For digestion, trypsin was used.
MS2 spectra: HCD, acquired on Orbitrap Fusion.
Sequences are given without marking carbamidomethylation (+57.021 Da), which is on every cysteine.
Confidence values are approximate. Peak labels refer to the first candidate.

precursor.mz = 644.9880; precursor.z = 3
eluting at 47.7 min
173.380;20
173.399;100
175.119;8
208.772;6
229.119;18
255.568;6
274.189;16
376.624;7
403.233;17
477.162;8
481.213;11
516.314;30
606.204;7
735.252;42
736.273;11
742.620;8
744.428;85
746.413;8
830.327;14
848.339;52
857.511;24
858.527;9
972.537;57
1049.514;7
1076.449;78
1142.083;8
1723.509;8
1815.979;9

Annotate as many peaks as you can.
175.119 (y1 +R); 274.189 (y2 +V); 403.233 (y3 +E); 516.314 (y4 +L); 744.428 (y6 +VE); 857.511 (y7 +L); 972.537 (y8 +D); 477.162 (b4); 606.204 (b5 +E); 735.252 (b6 +E); 848.339 (b7 +L); 1076.449 (b9 +LD); 830.327 (b7-H2O); 229.119 (int(LD))

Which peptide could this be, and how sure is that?
M(+15.99)VDDEELLDLVELEVR
Probability: 0.99